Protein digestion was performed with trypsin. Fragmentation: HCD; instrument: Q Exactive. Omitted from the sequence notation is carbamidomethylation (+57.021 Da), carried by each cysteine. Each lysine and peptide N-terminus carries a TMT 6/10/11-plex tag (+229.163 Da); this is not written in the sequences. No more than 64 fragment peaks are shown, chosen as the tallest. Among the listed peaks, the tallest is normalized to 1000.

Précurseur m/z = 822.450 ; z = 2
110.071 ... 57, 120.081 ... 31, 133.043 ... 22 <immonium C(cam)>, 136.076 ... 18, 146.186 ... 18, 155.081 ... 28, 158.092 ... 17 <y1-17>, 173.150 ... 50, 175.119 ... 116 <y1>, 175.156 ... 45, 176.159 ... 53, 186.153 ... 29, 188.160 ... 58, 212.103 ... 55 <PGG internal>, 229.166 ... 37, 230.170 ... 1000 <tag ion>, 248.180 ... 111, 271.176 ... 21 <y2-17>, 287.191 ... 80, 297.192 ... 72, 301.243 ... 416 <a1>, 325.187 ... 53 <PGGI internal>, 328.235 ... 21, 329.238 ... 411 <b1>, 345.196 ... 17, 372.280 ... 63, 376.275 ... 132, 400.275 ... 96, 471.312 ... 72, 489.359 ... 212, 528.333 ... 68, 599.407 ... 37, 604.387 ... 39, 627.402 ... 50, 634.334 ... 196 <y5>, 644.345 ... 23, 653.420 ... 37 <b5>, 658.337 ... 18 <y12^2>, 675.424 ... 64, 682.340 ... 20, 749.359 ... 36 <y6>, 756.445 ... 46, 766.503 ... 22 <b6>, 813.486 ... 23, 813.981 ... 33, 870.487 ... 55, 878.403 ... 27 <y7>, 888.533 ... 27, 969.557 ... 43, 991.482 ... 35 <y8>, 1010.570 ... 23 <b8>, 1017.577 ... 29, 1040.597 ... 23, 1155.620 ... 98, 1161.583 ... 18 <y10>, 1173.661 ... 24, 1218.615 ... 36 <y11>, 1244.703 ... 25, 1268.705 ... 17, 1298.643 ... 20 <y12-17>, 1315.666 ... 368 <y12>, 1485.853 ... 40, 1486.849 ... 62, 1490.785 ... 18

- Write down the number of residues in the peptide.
  13 residues.

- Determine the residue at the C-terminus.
  Arginine (R)

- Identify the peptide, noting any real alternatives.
  VPGGIIEDSCVLR
How sure: secure, 99%
Competing matches: none close
Probably co-isolated: GLAGVENVADLK (2+), giving y1 376.275, b2 400.275, b3 471.312, y2 489.359, b4 528.333, y3 604.387, b5 627.402, y4 675.424, b6 756.445, b7 870.487, y6 888.533, b8 969.557, y7 1017.577, b9 1040.597, b10 1155.620, y9 1173.661, y10 1244.703, b11 1268.705